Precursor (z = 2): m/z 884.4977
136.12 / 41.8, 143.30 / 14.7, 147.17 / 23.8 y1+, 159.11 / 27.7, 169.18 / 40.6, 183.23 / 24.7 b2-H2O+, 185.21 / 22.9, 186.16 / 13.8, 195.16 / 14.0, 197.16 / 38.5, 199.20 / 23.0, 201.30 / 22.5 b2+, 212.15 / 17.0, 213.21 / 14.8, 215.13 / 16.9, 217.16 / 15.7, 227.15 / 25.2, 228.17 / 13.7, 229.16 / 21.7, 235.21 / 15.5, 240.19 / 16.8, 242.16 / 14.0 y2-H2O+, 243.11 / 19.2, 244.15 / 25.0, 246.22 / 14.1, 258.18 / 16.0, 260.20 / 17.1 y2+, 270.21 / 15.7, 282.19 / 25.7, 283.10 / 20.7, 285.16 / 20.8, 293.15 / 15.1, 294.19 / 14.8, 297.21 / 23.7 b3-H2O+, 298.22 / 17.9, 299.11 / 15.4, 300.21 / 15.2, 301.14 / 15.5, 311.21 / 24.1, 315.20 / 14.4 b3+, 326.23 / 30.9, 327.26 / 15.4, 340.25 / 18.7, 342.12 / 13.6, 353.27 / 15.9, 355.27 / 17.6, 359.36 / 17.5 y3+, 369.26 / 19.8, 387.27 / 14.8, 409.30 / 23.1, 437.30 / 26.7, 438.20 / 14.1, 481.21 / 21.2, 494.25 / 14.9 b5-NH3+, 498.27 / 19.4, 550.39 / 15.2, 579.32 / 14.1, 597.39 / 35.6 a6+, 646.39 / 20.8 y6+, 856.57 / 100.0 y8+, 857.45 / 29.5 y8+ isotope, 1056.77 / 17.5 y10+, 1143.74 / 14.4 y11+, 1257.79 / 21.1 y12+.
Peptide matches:
- ISNPVNSTVPIASEVLK, 99%
Calculated mass: 1766.9778 Da
Precursor mass error: +1.7 ppm
Share of listed intensity explained: 30%
Precursor neutral mass: 1766.981 Da
Peptide ends: one end was not made by the enzyme

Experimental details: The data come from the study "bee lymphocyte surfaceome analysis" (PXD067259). organism=Apis mellifera. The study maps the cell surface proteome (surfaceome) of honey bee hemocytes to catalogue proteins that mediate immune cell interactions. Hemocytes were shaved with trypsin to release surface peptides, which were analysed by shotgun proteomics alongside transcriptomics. Hemolymph hemocytes pelleted, washed with EDTA-DPBS or EDTA-ABC, cell-surface shaving with trypsin 1 h at 37°C, supernatant further digested 16 h, Omix tip cleanup; nano LC (uPAC column) on Orbitrap Exploris 240, 60 min DDA shotgun. The sample: material: hemocytes; extract: cell-surface tryptic shaving peptides. Peptides were produced with trypsin as the protease. Instrument used: Orbitrap Exploris 240. Fragmentation used: HCD. Expect fragment mass errors of up to 0.5 m/z.